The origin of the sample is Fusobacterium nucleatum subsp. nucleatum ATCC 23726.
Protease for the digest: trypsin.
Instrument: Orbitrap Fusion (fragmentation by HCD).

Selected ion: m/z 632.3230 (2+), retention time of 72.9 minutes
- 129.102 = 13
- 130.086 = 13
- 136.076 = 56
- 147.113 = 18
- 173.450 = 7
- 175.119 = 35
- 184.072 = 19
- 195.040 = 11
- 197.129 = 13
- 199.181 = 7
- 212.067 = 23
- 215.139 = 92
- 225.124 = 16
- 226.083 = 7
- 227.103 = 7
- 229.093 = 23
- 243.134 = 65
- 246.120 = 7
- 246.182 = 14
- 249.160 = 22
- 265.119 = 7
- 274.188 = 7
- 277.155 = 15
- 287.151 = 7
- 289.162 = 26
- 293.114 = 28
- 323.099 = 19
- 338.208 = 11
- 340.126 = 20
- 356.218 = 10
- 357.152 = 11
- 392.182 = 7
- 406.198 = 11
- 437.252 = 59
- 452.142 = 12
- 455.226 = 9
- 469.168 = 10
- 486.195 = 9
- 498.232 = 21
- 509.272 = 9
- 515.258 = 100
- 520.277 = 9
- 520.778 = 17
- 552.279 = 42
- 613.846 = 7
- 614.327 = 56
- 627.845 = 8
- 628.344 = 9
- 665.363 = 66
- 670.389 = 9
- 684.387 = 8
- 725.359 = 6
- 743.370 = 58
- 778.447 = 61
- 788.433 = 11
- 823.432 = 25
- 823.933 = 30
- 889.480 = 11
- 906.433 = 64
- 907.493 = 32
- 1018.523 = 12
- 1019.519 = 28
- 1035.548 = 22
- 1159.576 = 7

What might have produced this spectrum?
NNQEIIDYVR
Estimated probability: 99%

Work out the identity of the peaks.
665.363 -> y5 | 778.447 -> y6 | 437.252 -> y3 | 136.076 -> imm Y | 552.279 -> y4 | 175.119 -> y1 | 907.493 -> y7 | 212.067 -> b2-NH3 | 229.093 -> b2 | 1035.548 -> y8 | 340.126 -> b3-NH3 | 1018.523 -> y8-NH3 | 889.480 -> y7-H2O | 357.152 -> b3 | 469.168 -> b4-NH3 | 486.195 -> b4 | 509.272 -> y8-H2O 2+ | 392.182 -> internal-IDY | 274.188 -> y2
Likely co-fragmented peptide: ELLYEVPEGGR/2 at m/z 631.33, with 243.134 -> b2 | 289.162 -> y3 | 356.218 -> b3 | 515.258 -> y5 | 614.327 -> y6 | 743.370 -> y7 | 906.433 -> y8 | 1019.519 -> y9